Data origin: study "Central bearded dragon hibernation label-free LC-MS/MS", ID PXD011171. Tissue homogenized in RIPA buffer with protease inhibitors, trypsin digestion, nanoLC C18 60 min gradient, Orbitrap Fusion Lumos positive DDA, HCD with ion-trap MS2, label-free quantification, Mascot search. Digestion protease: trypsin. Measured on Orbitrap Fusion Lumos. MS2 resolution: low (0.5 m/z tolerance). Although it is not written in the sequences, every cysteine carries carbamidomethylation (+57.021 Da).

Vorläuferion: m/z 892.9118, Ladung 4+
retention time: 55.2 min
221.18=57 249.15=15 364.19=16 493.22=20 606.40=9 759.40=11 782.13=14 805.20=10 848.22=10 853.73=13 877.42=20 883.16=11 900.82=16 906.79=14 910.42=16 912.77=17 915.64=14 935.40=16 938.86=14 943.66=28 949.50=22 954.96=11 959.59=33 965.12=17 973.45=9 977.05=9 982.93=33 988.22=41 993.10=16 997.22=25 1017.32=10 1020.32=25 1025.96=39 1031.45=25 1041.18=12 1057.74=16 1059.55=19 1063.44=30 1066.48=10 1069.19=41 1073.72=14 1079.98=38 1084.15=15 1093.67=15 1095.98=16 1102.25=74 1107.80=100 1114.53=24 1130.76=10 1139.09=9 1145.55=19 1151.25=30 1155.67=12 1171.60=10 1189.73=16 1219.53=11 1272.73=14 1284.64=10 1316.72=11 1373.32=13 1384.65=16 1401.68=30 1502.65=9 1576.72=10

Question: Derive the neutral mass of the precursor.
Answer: The neutral mass is 3567.618 Da, from (m/z − 1.00728) × 4.

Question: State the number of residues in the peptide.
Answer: Length: 34 residues.

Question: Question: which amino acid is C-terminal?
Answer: The residue is valine (V).

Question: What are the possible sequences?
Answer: TFDEIASGFRQGGASQGDNKTPDEFHSLGADSQV
ID confidence: confident, 99%
Other contenders: none

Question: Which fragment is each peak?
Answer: 221.18 [a2]; 249.15 [b2]; 364.19 [b3]; 493.22 [b4]; 606.40 [b5]; 759.40 [y8-NH3]; 965.12 [y28³⁺]; 1057.74 [y20-H2O²⁺]; 1066.48 [y20²⁺]; 1069.19 [y31³⁺]; 1079.98 [b31³⁺]; 1102.25 [y21²⁺]; 1107.80 [y32³⁺]; 1130.76 [y22²⁺]; 1171.60 [y11-H2O]; 1189.73 [y11]; 1384.65 [y13-NH3]; 1401.68 [y13]; 1502.65 [y14]

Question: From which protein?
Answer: Solute carrier family 2, facilitated glucose transporter member 1 (SLC2A1, A0ABM5EL50), residues 459 to 492.

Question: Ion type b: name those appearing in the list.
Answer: b2, b3, b4, b5 and b31.

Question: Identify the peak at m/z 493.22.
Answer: The identity of the m/z 493.22 peak is b4: the first 4 residues (TFDE), charge 1+.

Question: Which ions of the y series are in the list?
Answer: y11, y13, y14, y20, y21, y22, y28, y31 and y32.